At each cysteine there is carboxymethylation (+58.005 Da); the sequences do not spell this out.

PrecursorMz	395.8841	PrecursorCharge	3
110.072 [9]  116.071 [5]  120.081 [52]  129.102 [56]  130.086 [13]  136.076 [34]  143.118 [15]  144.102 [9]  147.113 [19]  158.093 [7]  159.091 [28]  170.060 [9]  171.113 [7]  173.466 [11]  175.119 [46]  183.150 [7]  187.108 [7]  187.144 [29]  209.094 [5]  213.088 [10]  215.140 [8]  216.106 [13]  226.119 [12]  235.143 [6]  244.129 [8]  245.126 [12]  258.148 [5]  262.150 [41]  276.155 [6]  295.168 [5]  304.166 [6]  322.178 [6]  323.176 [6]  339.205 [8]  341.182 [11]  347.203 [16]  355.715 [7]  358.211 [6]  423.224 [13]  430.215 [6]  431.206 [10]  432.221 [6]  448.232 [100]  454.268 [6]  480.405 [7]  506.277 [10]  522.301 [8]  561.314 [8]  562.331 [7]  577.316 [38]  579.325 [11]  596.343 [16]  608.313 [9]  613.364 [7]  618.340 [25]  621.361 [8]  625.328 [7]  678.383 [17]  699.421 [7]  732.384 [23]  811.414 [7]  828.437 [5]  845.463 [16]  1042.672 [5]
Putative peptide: PDKLNGLWSR (99%)
Modifications: none
Molecular formula: C53H84N16O15
Monoisotopic mass: 1184.6302 Da
Precursor mass error: +0.2 ppm
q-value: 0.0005
Protein: Torsin-1A-interacting protein 1 (TOR1AIP1, Q5JTV8)
Position in protein: 554-563
Organism: Homo sapiens
Neutral mass: 1184.630 Da
Order taken from the database: P1-D2
Peak labels: 175.119 [y1], 262.150 [y2], 448.232 [y3], 561.314 [y4], 618.340 [y5], 732.384 [y6], 845.463 [y7], 213.088 [b2], 341.182 [b3], 454.268 [b4], 625.328 [b6], 158.093 [y1-17], 245.126 [y2-17], 430.215 [y3-18], 431.206 [y3-17], 216.106 [y3-17^2], 828.437 [y7-17], 323.176 [b3-18], 608.313 [b6-17], 304.166 [b6-18^2], 143.118 [int. GL-28], 171.113 [int. GL], 244.129 [int. DK], 159.091 [imm(W)]

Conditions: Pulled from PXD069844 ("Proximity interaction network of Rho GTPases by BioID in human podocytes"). This one is from Homo sapiens. Conditions of this sample: material: immortalized podocytes, streptavidin pulldown; treatment: BioID bait Rac1; genotype: nucleotide-free mutant. The peptides result from digestion with trypsin. Instrument | Orbitrap Fusion.